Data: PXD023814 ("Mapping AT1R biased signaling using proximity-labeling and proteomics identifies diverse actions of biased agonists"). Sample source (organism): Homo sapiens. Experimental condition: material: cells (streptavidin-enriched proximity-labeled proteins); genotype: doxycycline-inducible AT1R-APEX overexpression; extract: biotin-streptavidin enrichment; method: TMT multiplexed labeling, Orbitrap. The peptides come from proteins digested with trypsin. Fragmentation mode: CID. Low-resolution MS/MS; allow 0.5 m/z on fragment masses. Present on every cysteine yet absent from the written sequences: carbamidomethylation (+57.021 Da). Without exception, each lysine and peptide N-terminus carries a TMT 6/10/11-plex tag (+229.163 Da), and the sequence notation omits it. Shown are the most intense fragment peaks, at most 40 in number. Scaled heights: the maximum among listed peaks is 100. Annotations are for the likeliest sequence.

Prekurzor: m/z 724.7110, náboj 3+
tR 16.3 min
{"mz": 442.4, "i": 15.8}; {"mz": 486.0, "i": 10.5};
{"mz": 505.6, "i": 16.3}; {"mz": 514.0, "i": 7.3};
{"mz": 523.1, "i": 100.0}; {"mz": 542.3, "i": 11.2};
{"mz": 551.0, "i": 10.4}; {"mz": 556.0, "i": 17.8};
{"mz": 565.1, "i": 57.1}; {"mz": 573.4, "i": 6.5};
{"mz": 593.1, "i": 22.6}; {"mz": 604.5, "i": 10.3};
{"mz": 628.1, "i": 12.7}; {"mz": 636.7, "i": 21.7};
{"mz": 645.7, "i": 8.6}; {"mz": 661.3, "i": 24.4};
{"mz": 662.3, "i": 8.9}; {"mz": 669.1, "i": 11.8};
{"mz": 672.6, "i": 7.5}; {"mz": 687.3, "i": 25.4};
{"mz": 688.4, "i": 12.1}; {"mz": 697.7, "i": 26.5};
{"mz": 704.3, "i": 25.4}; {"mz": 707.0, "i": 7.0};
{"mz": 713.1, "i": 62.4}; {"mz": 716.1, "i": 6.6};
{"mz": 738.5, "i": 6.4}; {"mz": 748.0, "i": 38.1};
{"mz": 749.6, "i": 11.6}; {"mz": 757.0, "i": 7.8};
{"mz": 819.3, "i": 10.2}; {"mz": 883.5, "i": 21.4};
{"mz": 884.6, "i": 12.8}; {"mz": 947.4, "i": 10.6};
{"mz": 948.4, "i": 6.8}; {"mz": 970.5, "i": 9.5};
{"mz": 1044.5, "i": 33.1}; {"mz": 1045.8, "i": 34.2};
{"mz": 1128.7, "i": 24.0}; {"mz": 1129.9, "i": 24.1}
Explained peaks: 523.1 (y9²⁺) | 565.1 (b10²⁺) | 573.4 (y10²⁺) | 604.5 (b11-H2O²⁺) | 645.7 (y12²⁺) | 661.3 (y5) | 662.3 (y5 13C) | 687.3 (b5) | 688.4 (b5 13C) | 713.1 (b13²⁺) | 819.3 (y7) | 883.5 (b7) | 884.6 (b7 13C) | 947.4 (y8) | 948.4 (y8 13C) | 970.5 (b8) | 1044.5 (y9) | 1128.7 (b10)
Candidates:
1. TPASTPVSGTPQASPM[+15.9949]IER, 99%
Precursor mass error: +0.8 ppm
Matched intensity: 56%
Protein match: BAR/IMD domain-containing adapter protein 2-like 1 (BAIAP2L1, Q9UHR4)
Location: 248-266
Taxon: Homo sapiens
Neutral mass: 2171.111 Da
Order not fixed by the main ion series: T1-T5, P6-V7, P15-R19